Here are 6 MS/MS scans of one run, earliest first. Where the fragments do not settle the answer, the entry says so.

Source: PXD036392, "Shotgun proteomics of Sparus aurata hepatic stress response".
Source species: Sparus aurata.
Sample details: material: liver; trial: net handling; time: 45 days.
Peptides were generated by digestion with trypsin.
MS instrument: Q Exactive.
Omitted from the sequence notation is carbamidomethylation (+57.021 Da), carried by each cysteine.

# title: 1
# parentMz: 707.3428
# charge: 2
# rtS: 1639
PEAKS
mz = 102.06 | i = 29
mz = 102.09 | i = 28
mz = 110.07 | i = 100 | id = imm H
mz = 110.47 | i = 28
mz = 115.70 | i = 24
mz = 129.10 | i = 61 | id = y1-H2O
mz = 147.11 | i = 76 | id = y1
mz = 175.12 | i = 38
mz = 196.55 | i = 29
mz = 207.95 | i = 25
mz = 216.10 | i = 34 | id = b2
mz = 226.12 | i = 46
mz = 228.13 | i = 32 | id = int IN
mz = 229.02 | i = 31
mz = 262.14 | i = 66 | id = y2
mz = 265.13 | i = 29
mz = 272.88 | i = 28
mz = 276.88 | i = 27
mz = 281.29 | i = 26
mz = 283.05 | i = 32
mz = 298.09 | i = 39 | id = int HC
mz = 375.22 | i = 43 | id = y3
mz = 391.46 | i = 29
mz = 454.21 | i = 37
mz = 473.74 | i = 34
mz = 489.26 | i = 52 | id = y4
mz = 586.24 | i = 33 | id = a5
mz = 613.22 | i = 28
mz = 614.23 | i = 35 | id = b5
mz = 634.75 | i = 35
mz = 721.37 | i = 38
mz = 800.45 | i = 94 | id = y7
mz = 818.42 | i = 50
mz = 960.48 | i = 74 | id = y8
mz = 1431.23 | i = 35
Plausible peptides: {"NTTHCPTINLDK": "99%"}

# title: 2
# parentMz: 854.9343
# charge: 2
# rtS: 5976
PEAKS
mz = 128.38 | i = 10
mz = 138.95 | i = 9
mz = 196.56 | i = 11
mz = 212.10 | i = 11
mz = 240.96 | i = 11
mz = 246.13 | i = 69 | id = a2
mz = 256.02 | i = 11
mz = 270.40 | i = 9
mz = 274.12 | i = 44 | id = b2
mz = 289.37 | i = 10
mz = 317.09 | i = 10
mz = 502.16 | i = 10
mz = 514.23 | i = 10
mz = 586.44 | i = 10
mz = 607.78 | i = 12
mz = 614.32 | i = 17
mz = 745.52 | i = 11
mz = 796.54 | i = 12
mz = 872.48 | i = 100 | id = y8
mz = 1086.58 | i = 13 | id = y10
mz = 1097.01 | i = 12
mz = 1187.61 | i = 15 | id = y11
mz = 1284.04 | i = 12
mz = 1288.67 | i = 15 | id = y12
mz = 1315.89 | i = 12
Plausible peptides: {"CIFTTVDPETGVITR": "90%"}

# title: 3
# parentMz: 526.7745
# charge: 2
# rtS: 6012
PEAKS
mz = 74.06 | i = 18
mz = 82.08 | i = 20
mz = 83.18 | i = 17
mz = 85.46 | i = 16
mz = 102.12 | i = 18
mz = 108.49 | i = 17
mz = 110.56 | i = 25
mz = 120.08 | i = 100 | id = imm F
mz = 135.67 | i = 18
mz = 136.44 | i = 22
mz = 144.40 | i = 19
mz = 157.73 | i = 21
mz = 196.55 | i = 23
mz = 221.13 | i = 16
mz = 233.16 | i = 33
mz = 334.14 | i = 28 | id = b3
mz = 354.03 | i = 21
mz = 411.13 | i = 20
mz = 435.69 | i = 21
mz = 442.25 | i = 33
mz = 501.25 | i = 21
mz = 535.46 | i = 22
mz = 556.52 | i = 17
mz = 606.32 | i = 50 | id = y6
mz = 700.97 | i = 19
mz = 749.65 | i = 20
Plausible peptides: {"DAFLPFSAGK": "60%"}

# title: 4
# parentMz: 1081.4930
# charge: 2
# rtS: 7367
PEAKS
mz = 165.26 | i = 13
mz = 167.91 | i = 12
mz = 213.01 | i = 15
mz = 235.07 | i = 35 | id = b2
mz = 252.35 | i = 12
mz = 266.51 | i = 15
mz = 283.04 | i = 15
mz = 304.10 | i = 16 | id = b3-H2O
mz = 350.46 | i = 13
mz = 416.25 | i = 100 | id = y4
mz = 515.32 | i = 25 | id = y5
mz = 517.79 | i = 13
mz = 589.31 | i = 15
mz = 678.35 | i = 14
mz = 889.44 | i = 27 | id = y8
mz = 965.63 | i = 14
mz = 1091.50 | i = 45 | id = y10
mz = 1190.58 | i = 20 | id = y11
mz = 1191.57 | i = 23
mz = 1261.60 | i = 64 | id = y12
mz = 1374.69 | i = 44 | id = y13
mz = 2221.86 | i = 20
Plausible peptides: {"M(+15.99)SSFGDFIAVSDVCDVPTAK": "90%"}

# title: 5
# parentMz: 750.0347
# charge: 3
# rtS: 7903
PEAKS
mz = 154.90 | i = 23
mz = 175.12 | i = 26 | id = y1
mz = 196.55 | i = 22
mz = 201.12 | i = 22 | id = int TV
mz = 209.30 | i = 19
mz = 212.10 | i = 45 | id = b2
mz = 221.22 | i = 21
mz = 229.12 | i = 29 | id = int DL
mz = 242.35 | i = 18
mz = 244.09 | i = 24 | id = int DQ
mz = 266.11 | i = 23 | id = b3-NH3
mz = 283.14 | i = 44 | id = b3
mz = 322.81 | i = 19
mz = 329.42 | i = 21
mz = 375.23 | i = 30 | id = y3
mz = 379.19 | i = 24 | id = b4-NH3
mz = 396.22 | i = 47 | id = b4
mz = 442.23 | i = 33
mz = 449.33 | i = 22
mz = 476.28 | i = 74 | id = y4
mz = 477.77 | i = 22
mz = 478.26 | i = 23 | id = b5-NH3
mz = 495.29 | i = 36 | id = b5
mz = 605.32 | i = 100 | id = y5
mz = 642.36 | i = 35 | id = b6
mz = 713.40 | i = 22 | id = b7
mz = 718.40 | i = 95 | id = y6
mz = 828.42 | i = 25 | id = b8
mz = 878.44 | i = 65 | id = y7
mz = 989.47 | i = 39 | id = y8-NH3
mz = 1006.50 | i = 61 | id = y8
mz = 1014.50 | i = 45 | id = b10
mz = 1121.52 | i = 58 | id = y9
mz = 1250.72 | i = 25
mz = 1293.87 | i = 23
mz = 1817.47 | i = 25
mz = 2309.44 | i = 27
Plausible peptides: {"NPALVFADADLDQCIETTVR": "99%"}

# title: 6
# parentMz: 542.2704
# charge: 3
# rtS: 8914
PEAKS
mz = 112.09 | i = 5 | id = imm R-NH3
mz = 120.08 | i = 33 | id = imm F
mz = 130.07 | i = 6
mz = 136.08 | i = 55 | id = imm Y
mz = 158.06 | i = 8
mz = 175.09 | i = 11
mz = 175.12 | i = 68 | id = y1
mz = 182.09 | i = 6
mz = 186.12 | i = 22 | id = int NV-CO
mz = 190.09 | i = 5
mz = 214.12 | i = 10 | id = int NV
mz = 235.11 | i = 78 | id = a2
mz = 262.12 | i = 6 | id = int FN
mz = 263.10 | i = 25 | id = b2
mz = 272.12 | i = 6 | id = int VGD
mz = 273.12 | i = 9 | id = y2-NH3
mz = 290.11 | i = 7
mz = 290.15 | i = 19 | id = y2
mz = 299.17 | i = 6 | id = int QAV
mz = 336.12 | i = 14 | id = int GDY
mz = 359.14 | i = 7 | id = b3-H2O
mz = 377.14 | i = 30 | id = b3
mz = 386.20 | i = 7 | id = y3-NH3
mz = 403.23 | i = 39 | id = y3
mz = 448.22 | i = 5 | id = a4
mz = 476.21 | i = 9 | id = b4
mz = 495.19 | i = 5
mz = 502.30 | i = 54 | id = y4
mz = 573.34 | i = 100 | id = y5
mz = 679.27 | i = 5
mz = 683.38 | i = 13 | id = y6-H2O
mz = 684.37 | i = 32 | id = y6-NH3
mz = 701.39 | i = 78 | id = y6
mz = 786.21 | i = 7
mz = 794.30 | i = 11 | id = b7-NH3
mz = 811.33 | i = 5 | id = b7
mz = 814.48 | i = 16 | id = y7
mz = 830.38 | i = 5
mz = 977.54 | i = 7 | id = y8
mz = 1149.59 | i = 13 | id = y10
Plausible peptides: {"DFNVGDYIQAVLDR": "99%"}